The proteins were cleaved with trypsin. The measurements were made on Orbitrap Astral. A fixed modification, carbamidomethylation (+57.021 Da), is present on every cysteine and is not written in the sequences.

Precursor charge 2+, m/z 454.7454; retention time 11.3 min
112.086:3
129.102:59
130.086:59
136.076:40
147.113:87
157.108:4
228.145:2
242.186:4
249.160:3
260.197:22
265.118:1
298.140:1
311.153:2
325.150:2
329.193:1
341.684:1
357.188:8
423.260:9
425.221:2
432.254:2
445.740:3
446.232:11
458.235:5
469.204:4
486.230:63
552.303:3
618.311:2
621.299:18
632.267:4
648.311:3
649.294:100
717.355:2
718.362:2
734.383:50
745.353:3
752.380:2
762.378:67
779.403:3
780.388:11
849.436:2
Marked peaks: 147.11 (y1 +K), 260.20 (y2 +L), 423.26 (y3 +Y), 552.30 (y4 +E), 752.38 (y6 +AE), 228.15 (b2 +RA), 357.19 (b3 +E), 486.23 (b4 +E), 649.29 (b5 +Y), 325.15 (b5(2+)), 762.38 (b6 +L), 129.10 (y1-18), 130.09 (y1-17), 242.19 (y2-18), 469.20 (b4-17), 632.27 (b5-17), 745.35 (b6-17), 329.19 (a3), 458.24 (a4), 621.30 (a5), 734.38 (a6), 445.74 (p-18(2+)), 446.23 (p-17(2+)), 112.09 (imm R-17), 136.08 (imm Y)
Best hit: RAEEYLK (0.99)
Calculated monoisotopic mass: 907.4763 Da; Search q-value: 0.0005; Neutral mass: 907.476 Da; Stretches of unproven order: none